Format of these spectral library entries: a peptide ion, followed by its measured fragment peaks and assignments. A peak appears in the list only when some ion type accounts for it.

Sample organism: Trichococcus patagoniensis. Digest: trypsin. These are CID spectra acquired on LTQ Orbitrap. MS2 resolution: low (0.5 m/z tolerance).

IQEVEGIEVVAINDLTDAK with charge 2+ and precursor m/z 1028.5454
```
    434.29 <24> <y_4+>
    470.00 <21> <b_4+>
    645.00 <19> <y_6-NH3+>
    776.22 <84> <y_7+>
    889.28 <93> <y_8+>
    898.14 <17> <b_8+>
    960.40 <60> <y_9+>
    1059.37 <31> <y_10+>
    1096.20 <69> <b_10+>
    1158.33 <66> <y_11+>
    1287.45 <100> <y_12+>
    1586.77 <35> <y_15+>
    1622.66 <6> <b_15+>
    1838.78 <60> <b_17+>
```
P(correct): 99%

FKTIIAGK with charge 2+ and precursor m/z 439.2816
```
    129.23 <11> <y_1-H2O+ or y_3-H2O++>
    275.92 <27> <b_2+>
    430.17 <100> <precursor-H2O++>
    602.27 <65> <y_6+>
    674.44 <7> <b_6+>
    731.43 <8> <b_7+>
```
P(correct): 98%

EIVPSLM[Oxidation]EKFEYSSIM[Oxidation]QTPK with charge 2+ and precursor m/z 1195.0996
```
    620.17 <3> <y_5+>
    1024.53 <100> <y_17++>
    1070.57 <17> <y_9+>
    1074.48 <6> <y_18++>
    1346.39 <13> <y_11+>
    1347.30 <5> <y_11+ iso1>
    1474.66 <8> <y_12+>
    1475.65 <3> <y_12+ iso1>
    1603.61 <6> <y_13+>
    1750.56 <6> <y_14+>
    1751.49 <4> <y_14+ iso1>
```
P(correct): 99%

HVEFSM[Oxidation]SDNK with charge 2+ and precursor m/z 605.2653
```
    261.09 <11> <y_2+>
    348.05 <14> <b_3-H2O+>
    366.16 <4> <b_3+>
    596.29 <39> <precursor-H2O++>
    697.15 <7> <y_6+>
    747.11 <6> <b_6+>
    844.17 <17> <y_7+>
    949.15 <41> <b_8+>
    955.36 <10> <y_8-H2O+>
    973.22 <100> <y_8+>
    974.17 <15> <y_8+ iso1>
    1063.26 <3> <b_9+>
    1072.25 <13> <y_9+>
```
P(correct): 99%

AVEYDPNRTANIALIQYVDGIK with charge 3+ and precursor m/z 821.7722
```
    272.18 <6> <a_3+>
    694.49 <6> <y_6+>
    708.13 <17> <b_13++>
    765.18 <15> <b_14++ or y_20+++>
    804.39 <21> <y_7-H2O+>
    805.35 <38> <y_7-NH3+>
    885.39 <12> <b_16++>
    935.37 <12> <y_8+>
    966.88 <11> <b_17++>
    1073.74 <10> <y_19-H2O++ or b_19++>
    1158.61 <100> <b_21++>
    1344.58 <6> <b_12+>
```
P(correct): 99%

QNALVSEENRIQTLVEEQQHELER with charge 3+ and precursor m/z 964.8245
```
    314.13 <4> <b_3+>
    410.25 <11> <b_4-NH3+>
    683.16 <20> <y_5+>
    755.60 <13> <y_12++>
    789.73 <11> <y_19+++ or b_14-H2O++>
    794.35 <5> <y_6-NH3+>
    839.65 <10> <b_15-H2O++>
    1076.27 <8> <y_17++>
    1105.40 <6> <b_19++>
    1140.54 <6> <y_18++>
    1184.22 <100> <y_19++>
    1197.53 <21> <y_9+>
    1229.78 <36> <b_21-H2O++>
    1233.59 <35> <y_20++>
    1238.31 <15> <b_21++>
    1254.61 <4> <b_11+>
    1286.16 <11> <b_22-H2O++>
    1290.34 <11> <y_21++>
    1296.42 <13> <y_10+>
    1297.38 <7> <y_10+ iso1>
    1325.70 <18> <y_22++>
    1360.14 <9> <b_23++>
    1596.90 <3> <b_14+>
```
P(correct): 99%